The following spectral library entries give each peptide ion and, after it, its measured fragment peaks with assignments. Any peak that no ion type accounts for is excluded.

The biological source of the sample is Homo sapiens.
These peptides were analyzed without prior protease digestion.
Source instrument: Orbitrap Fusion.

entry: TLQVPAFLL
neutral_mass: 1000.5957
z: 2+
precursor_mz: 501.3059
mz_values: [86.096,101.071,120.081,132.102,169.097,187.144,215.139,245.186,316.165,343.198,442.265,560.344,610.356,757.423,870.506]
intensity_values: [100,14,30,35,14,19,12,13,9,26,21,28,17,72,59]
ann: ["imm. L/I","imm. Q","imm. F","y1","int PA","a2","b2","y2","int PAF","b3","b4","y5","b6","b7","b8"]
Conf.: 0.99

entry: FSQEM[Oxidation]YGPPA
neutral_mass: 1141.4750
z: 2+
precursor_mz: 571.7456
mz_values: [84.044,101.071,120.081,127.086,136.075,155.081,187.108,207.113,216.098,259.075,277.086,284.161,341.182,363.167,405.144,492.209,504.245,621.235,639.244,651.281,780.320,784.296,795.331,802.306,841.317,842.310,859.329,892.383,938.374,956.381,1053.435,1142.484]
intensity_values: [6,12,23,8,25,10,90,5,4,5,5,93,41,5,5,17,31,8,41,12,5,5,11,49,11,9,100,5,5,69,10,47]
ann: ["imm. E-H2O","imm. Q","imm. F","int GP-CO","imm. Y","int GP","y2","a2","int SQ","int EM[Oxidation]-H2O","int EM[Oxidation]","y3","y4","b3","int QEM[Oxidation]","b4","y5","b5-H2O","b5","y6","y7","b6-H2O","b7-CH4SO","b6","b7-H2O","b7-NH3","b7","b8-CH4SO","b8-H2O","b8","b9","prec"]
Conf.: 0.99

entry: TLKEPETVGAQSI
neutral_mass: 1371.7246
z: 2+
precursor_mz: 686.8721
mz_values: [132.102,187.144,219.134,329.181,472.277,475.251,579.803,799.421,898.488,1026.546,1030.509,1154.603,1158.602,1241.639,1372.732]
intensity_values: [1,3,2,1,2,1,1,1,6,3,1,4,2,3,100]
ann: ["y1","a2","y2","y3-H2O","b4","y5","y11++","b7","b8","b10","y10","b11","y11","b12","prec"]
Conf.: 0.99